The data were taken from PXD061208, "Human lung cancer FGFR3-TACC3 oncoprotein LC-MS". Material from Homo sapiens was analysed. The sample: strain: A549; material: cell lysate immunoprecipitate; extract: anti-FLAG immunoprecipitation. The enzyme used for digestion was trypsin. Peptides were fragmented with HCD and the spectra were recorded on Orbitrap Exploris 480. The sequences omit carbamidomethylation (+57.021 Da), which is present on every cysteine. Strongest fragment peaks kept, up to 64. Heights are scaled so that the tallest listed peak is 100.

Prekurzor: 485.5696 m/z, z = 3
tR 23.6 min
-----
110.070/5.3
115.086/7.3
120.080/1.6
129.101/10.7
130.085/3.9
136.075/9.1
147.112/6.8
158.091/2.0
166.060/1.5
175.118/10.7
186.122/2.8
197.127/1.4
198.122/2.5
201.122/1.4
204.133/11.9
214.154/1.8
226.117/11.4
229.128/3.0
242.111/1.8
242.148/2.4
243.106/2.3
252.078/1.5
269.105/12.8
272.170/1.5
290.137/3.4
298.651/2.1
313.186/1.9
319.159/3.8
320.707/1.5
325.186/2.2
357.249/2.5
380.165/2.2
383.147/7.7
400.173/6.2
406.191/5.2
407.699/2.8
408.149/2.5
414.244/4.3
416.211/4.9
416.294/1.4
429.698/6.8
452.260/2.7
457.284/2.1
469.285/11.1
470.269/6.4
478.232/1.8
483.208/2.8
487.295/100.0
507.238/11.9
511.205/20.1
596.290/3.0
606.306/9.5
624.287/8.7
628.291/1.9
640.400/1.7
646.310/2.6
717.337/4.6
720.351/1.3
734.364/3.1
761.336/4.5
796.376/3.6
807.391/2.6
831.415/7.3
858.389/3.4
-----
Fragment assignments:
147.11 → y1 +K
204.13 → y2 +G
319.16 → y3 +D
406.19 → y4 +S
507.24 → y5 +T
606.31 → y6 +V
734.36 → y7 +Q
831.42 → y8 +P
416.21 → y8²⁺
269.11 → b2 +MH
383.15 → b3 +N
511.21 → b4 +Q
624.29 → b5 +I
129.10 → y1-H2O
130.09 → y1-NH3
186.12 → y2-H2O
717.34 → y7-NH3
407.70 → y8-NH3²⁺
483.21 → a4
596.29 → a5
325.19 → int. PQV
380.17 → int. HNQ
628.29 → int. PQVTSD
110.07 → H immonium
Putative peptide: MHNQIPQVTSDGK, probability 0.99
Theoretical neutral mass: 1453.6984 Da
Precursor error: -7.8 ppm
Matched intensity: 39%
Bond coverage: 11 of 12
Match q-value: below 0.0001
Protein match: ATP-dependent RNA helicase DDX1 (DDX1, Q92499)
Position in protein: 387-399
Precursor neutral mass: 1453.687 Da
Order not fixed by the main ion series: M1-H2